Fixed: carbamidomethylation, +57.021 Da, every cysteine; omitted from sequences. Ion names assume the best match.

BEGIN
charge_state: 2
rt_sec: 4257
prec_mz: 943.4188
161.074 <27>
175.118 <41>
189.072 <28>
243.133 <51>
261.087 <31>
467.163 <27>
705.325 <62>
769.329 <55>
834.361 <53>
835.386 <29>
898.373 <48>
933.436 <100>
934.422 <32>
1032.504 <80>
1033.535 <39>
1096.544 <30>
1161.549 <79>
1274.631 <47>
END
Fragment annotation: y8-CH4SO (933.436) | y9-CH4SO (1032.504) | y10-CH4SO (1161.549) | y6 (769.329) | y7 (898.373) | y11-CH4SO (1274.631) | y1 (175.118) | prec-H2O^2+ (934.422) | b2 (189.072) | a2 (161.074)
Peptide call: GMETELEVVEGM[Oxidation]QFDR (prob. 90%)
Theoretical neutral mass: 1884.8234 Da; Matched intensity: 62%; Bond coverage: 4 of 15; Protein: Chaperonin GroEL (groEL, Q04IQ3); Protein positions: 180-195; Neutral mass: 1884.823 Da; Order not shown by the fragments: G1-M2, E3-V9, G11-D15

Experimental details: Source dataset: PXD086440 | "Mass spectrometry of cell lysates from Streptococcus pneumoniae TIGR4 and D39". The study's record names Streptococcus pneumoniae TIGR4 and Streptococcus pneumoniae D39. The peptides result from digestion with trypsin. MS used: Q Exactive HF.